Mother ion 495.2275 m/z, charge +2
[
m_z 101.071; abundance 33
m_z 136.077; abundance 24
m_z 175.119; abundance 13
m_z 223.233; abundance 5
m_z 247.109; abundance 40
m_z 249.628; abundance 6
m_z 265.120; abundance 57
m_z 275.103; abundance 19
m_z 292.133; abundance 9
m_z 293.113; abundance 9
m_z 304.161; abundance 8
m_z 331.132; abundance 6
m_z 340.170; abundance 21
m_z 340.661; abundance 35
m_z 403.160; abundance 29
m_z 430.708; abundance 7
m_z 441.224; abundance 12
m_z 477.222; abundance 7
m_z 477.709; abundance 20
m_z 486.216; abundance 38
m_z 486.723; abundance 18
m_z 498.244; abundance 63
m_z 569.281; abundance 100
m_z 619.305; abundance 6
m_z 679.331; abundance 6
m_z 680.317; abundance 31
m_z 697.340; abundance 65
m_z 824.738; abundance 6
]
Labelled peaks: [(175.119, "y1 +R"), (304.161, "y2 +E"), (441.224, "y3 +H"), (498.244, "y4 +G"), (249.628, "y4^2"), (569.281, "y5 +A"), (697.340, "y6 +Q"), (430.708, "y7^2 +Y"), (293.113, "b2 +EY"), (679.331, "y6-H2O"), (680.317, "y6-NH3"), (340.170, "y6-H2O^2"), (340.661, "y6-NH3^2"), (275.103, "b2-H2O"), (403.160, "b3-H2O"), (265.120, "a2"), (486.216, "p-H2O^2"), (101.071, "imm(Q)"), (136.077, "imm(Y)")]
Peptide call: EYQAGHER
How sure: 0.99
Modified residues: none; Explained intensity: 83%; Protein: Rpn family recombination-promoting nuclease/putative transposase (GFC01_13555, A0A6N7IUP1); Protein positions: 146-153; Order not shown by the fragments: none

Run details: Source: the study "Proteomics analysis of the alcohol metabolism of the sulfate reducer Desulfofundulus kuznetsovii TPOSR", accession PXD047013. Derived from Desulfofundulus sp. TPOSR. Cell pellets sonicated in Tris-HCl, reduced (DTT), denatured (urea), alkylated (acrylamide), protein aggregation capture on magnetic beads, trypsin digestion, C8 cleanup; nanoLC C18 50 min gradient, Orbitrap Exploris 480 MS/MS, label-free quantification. Sample details: strain: TPOSR (DSM 110707); genome: GCF_011393055.1; material: cells; treatment: lactate (20 mM) as electron donor; time: mid-exponential phase. enzyme=trypsin. The spectra come from Orbitrap Exploris 480, and fragmentation was by HCD.